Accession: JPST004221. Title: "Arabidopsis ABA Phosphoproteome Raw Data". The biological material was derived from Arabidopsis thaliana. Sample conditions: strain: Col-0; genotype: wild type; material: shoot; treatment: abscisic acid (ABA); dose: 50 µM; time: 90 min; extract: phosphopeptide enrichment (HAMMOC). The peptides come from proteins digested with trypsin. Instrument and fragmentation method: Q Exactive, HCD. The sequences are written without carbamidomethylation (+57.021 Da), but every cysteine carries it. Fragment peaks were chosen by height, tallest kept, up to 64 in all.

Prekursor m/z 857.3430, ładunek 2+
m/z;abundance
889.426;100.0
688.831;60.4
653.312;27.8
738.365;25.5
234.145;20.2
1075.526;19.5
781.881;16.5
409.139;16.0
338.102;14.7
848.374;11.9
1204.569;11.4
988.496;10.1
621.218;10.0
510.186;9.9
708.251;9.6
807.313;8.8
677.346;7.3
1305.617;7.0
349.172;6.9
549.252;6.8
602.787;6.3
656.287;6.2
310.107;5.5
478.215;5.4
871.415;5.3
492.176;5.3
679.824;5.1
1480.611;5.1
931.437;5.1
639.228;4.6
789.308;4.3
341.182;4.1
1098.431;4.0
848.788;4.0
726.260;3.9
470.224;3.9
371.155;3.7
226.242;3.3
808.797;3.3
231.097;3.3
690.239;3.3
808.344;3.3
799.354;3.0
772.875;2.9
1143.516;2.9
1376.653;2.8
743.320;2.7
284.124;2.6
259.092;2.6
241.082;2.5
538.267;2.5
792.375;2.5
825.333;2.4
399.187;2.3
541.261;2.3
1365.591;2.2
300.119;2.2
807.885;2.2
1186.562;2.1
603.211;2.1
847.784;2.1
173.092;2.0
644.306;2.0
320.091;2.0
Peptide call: EEEEVS(ph)PAADETEAK 0.60
Measured neutral mass: 1712.671 Da
Peak labels: y9 931.437, y10 1098.431, a2 231.097, p-H3PO4²⁺ 808.344, b2 259.092, b2-H2O 241.082